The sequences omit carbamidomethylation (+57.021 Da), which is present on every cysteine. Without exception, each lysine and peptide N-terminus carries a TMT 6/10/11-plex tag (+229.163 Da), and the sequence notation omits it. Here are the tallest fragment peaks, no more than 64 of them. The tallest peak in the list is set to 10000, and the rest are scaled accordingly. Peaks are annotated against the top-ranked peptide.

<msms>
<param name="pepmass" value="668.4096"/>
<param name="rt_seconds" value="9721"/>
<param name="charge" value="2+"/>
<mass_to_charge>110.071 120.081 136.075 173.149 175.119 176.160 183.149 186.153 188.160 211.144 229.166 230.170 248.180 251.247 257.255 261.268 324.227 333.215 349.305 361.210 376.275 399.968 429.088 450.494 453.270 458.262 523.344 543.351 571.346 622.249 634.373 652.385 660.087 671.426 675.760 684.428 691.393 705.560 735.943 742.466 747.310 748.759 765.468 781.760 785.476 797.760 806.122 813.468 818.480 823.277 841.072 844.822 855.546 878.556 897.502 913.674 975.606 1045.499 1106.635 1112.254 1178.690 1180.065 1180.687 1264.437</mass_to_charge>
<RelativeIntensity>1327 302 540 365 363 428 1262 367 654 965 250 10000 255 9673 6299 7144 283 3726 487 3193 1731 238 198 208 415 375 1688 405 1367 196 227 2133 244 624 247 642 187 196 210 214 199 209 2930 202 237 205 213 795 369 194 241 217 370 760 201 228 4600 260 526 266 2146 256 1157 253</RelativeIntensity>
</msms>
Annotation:
ion	m/z
y_1 +K	376.275
y_2 +F	523.344
y_3 +E	652.385
y_4 +L	765.468
y_5 +I	878.556
y_6 +P	975.606
b_1 +M	361.210
b_2 +P	458.262
b_3 +I	571.346
b_4 +L	684.428
b_5 +E	813.468
y_3-H2O	634.373
a_1	333.215
a_3	543.351
a_5	785.476
internal PIL	324.227
internal PILE	453.270
immonium F	120.081
tag ion	230.170
Possible peptides:
1. MPILEFK, confident, 99%
Mods: only the fixed ones; Calculated mass: 1334.8038 Da; Error: +0.7 ppm; Bonds covered: 6 of 6; Protein: 26S proteasome regulatory subunit N2 (MGAL_10B062801, A0A8B6GSK5); Residues: 199-205; Species: Mytilus galloprovincialis; Residues the ladder does not order: none

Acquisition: The sample under study is from Mytilus galloprovincialis. Experimental condition: run type: fraction series; material: gills; mixed conditions: control, solvent control (acetone) and TDCPP 10 µg/L at 7 and 28 days; extract: high pH reversed-phase peptide fraction; fraction: fraction 7. Proteolytic enzyme: trypsin. Instrument = LTQ Orbitrap Elite.